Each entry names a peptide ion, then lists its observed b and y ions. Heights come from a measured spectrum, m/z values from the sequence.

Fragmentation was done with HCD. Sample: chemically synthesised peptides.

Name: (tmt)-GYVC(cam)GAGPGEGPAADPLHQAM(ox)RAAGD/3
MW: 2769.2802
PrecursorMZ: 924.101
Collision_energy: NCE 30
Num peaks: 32
450.255 10 b2
486.719 35 y9++
489.242 10 y5
549.323 20 b3
591.788 95 y11++
649.301 15 y12++
707.314 15 y7
709.354 15 b4
766.376 20 b5
768.865 20 y15++
797.376 30 y16++
835.373 25 y8
837.413 75 b6
894.434 100 b7
938.934 10 y19++
967.445 10 y20++
968.465 20 b18++
972.432 20 y9
1031.474 5 y22++
1032.494 20 b19++
1048.508 15 b9
1068.013 10 b20++
1177.551 55 b10
1182.568 50 y11
1234.572 45 b11
1297.595 15 y12
1368.632 10 y13
1402.662 5 b13
1473.699 10 b14
1536.722 5 y15
1588.726 40 b15
1593.744 5 y16

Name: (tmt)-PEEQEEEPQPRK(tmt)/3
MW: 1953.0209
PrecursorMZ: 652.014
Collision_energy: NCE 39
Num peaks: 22
315.218 4 y3++
376.276 9 y1
427.774 100 y5++
456.266 11 b2
492.295 24 y6++
556.817 10 y7++
585.308 9 b3
621.338 3 y8++
629.430 4 y3
685.367 8 y9++
713.367 9 b4
749.889 8 y10++
789.883 1 b11++
814.410 6 y11++
842.409 13 b5
854.541 7 y5
971.452 16 b6
983.584 1 y6
1100.495 18 b7
1112.626 2 y7
1241.669 1 y8
1325.606 1 b9

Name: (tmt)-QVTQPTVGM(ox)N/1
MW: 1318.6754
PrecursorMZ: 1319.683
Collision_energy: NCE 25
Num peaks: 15
337.118 1 y3
358.229 7 b1
436.186 2 y4
457.297 15 b2
558.345 16 b3
634.286 36 y6
686.403 100 b4
762.345 4 y7
783.456 2 b5
863.393 3 y8
884.504 16 b6
962.461 2 y9
983.572 46 b7
1040.594 8 b8
1187.629 12 b9

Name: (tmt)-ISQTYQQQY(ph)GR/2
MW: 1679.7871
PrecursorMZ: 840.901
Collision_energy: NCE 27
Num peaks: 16
175.119 17 y1
232.140 10 y2
343.254 100 b1
430.286 28 b2
475.170 13 y3
558.345 24 b3
603.229 11 y4
659.393 22 b4
731.287 6 y5
822.456 23 b5
859.346 5 y6
950.514 18 b6
1022.409 14 y7
1078.573 12 b7
1123.457 12 y8
1338.547 43 y10

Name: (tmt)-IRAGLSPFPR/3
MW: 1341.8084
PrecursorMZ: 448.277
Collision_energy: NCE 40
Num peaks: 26
175.119 63 y1
210.124 3 y3++
250.181 26 b2++
258.650 24 y4++
272.172 60 y2
285.700 3 b3++
302.166 1 y5++
314.211 17 b4++
343.254 21 b1
370.753 19 b5++
414.269 100 b6++
419.240 29 y3
462.795 22 b7++
499.355 1 b2
500.788 4 y9++
516.293 83 y4
536.329 13 b8++
570.393 1 b3
603.325 39 y5
627.414 6 b4
716.409 6 y6
740.498 4 b5
773.430 16 y7
827.530 11 b6
844.468 21 y8
924.583 1 b7

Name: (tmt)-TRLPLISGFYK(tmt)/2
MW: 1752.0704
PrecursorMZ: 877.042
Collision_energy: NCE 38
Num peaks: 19
331.218 16 b1
376.276 100 y1
487.319 51 b2
534.342 6 b8++
539.339 39 y2
600.403 18 b3
607.877 7 b9++
686.407 9 y3
711.937 8 y10++
743.429 25 y4
810.540 6 b5
830.461 44 y5
923.624 11 b6
943.545 8 y6
1010.656 6 b7
1153.682 60 y8
1214.746 7 b9
1266.766 16 y9
1377.809 8 b10

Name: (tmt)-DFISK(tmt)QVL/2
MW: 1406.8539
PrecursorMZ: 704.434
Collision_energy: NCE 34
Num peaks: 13
132.102 2 y1
231.170 5 y2
345.197 62 b1
492.266 36 b2
525.323 35 b5++
589.353 100 b6++
605.350 29 b3
638.887 61 b7++
692.382 12 b4
716.487 9 y4
803.519 21 y5
916.603 7 y6
1063.671 12 y7

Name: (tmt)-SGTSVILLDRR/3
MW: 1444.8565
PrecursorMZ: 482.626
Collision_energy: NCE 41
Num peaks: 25
166.114 80 y2++
175.119 68 y1
223.627 4 y3++
280.169 4 y4++
317.202 6 b1
331.220 24 y2
336.711 8 y5++
374.224 8 b2
393.253 5 y6++
442.787 1 y7++
446.247 4 y3
475.271 28 b3
486.303 2 y8++
536.827 1 y9++
559.331 5 y4
562.303 100 b4
565.338 3 y10++
636.380 3 b10++
661.372 65 b5
672.415 7 y5
774.456 22 b6
785.499 3 y6
887.540 6 b7
1000.624 1 b8
1115.651 5 b9

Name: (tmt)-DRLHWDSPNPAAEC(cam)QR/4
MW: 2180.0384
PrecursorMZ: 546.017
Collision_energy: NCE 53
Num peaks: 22
175.119 30 y1
251.153 14 b2++
303.178 7 y2
307.695 1 b3++
345.197 13 b1
351.521 7 b6+++
376.224 32 b4++
380.531 3 b7+++
463.208 20 y3
469.264 10 b5++
501.298 8 b2
526.777 100 b6++
570.293 14 b7++
592.251 10 y4
614.382 4 b3
618.820 3 b8++
663.288 34 y5
675.841 9 b9++
734.325 12 y6
751.441 7 b4
831.378 6 y7
1052.547 2 b6

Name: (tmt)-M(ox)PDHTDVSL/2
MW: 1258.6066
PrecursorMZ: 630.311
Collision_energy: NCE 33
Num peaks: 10
110.071 2 H immonium
219.134 5 y2
363.676 10 b4++
377.206 3 b1
414.200 9 b5++
471.713 100 b6++
521.247 23 b7++
564.763 12 b8++
726.344 5 b4
942.419 2 b6

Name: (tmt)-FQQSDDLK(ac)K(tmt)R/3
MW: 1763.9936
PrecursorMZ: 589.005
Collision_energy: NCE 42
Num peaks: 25
175.119 57 y1
266.692 3 y2++
351.745 6 y3++
377.239 41 b1
408.287 100 y4++
465.800 43 y5++
505.297 33 b2
523.314 4 y6++
532.377 4 y2
566.830 4 y7++
630.859 4 y8++
633.356 13 b3
694.888 7 y9++
702.482 2 y3
720.388 4 b4
795.948 10 b9++
815.566 6 y4
835.415 16 b5
930.593 4 y5
950.442 28 b6
1045.620 2 y6
1063.526 5 b7
1132.652 5 y7
1233.631 3 b8
1260.711 2 y8

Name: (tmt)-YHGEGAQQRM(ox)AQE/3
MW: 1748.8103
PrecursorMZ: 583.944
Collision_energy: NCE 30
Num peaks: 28
148.060 43 y1
265.650 30 b2++
276.119 15 y2
294.161 27 b3++
347.156 3 y3
358.682 87 b4++
387.193 100 b5++
393.234 10 b1
422.711 87 b6++
453.709 6 y7++
486.740 55 b7++
530.292 40 b2
550.770 22 b8++
587.314 13 b3
610.770 4 y11++
628.820 21 b9++
650.293 19 y5
702.338 24 b10++
716.357 17 b4
737.857 100 b11++
773.378 15 b5
778.351 25 y6
801.886 55 b12++
844.415 25 b6
906.410 21 y7
972.474 6 b7
977.447 3 y8
1034.468 11 y9